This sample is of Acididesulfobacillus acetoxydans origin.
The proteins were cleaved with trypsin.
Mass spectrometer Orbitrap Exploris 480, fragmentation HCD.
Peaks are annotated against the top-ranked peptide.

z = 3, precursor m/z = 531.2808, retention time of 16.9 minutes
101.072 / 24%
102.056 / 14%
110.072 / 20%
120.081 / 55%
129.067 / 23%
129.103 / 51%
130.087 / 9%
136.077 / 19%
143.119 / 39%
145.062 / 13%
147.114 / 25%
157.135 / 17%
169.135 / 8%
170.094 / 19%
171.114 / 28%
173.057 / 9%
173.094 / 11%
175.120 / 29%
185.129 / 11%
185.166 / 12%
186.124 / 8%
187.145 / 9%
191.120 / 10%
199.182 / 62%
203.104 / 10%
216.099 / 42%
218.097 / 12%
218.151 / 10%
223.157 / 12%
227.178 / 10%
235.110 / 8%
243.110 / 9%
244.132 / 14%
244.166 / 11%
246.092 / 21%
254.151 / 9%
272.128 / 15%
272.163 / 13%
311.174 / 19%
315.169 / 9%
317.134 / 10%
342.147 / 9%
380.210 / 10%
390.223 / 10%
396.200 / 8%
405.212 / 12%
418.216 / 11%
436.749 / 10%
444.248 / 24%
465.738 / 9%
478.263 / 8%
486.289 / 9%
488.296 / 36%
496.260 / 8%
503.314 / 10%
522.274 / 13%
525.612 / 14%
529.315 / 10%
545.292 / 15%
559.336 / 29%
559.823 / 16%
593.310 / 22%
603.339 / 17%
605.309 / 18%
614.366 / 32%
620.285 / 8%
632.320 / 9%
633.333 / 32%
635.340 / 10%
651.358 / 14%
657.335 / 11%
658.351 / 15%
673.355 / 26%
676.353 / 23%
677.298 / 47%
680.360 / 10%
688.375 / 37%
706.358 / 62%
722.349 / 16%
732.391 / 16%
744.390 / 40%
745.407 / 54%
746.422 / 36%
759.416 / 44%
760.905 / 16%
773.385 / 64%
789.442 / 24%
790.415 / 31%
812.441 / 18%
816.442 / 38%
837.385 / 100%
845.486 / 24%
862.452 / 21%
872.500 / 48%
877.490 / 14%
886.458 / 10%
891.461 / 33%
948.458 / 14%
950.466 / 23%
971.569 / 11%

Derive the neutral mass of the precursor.
Taking the proton mass 1.00728 off the m/z and then multiplying by 3 gives 1590.821 Da.

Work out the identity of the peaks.
147.114 (y1) | 488.296 (y5) | 559.336 (y6) | 688.375 (y7) | 759.416 (y8) | 380.210 (y8++) | 872.500 (y9) | 971.569 (y10) | 486.289 (y10++) | 559.823 (y11++) | 603.339 (y12++) | 732.391 (y15++) | 760.905 (y16++) | 129.067 (b2) | 216.099 (b3) | 129.103 (y1-H2O) | 130.087 (y1-NH3) | 651.358 (y13-H2O++) | 680.360 (y14-NH3++) | 101.072 (a2) | 272.128 (int(AEA)) | 102.056 (E immonium) | 120.081 (F immonium)

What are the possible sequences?
AGSGNSFVLAEAGAGRK - 99%